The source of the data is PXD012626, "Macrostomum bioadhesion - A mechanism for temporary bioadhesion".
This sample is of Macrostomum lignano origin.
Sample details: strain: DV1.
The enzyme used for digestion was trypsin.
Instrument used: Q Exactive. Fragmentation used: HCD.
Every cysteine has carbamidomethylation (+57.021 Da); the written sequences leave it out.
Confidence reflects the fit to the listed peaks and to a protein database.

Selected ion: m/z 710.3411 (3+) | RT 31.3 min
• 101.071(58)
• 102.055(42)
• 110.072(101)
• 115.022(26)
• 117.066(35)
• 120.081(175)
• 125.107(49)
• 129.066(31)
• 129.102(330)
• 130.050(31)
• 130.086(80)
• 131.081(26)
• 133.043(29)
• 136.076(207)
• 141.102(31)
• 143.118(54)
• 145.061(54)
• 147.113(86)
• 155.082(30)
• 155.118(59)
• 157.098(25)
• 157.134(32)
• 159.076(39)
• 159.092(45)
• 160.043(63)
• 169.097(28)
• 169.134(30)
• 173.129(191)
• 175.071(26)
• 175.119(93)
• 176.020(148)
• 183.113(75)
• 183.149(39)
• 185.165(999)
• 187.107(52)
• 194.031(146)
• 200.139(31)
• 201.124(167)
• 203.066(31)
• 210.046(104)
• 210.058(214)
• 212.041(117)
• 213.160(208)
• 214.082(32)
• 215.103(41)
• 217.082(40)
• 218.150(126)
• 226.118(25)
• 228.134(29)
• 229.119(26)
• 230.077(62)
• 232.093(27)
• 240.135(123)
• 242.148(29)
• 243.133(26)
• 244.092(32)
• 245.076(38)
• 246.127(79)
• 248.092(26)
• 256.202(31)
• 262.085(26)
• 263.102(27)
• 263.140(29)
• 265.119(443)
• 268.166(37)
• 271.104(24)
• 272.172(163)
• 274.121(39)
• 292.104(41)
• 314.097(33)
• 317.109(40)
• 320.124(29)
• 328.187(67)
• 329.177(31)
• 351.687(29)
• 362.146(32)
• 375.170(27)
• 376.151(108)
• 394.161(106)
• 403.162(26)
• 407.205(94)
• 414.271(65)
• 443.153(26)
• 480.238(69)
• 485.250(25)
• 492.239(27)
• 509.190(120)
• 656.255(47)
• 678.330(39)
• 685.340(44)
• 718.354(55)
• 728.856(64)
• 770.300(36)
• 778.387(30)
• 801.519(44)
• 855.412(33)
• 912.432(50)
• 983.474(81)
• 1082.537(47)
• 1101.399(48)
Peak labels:
* 110.072 = H immonium
* 129.102 = y1-H2O
* 130.086 = y1-NH3
* 133.043 = C(cam) immonium
* 147.113 = y1
* 173.129 = a2
* 183.113 = b2-H2O
* 200.139 = y2-H2O
* 201.124 = b2
* 218.150 = y2
* 240.135 = b3-H2O
* 242.148 = y5-H2O++
* 414.271 = y4
* 492.239 = y10++
* 678.330 = y13++
* 718.354 = y7
* 728.856 = y14++
* 778.387 = y15++
* 855.412 = y8
* 912.432 = y9
* 983.474 = y10
* 1082.537 = y11
First choice: LSGSGGDVTCLVAGHGCSPVAK 99%
Error: -1.2 ppm | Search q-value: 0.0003 | Neutral mass: 2128.001 Da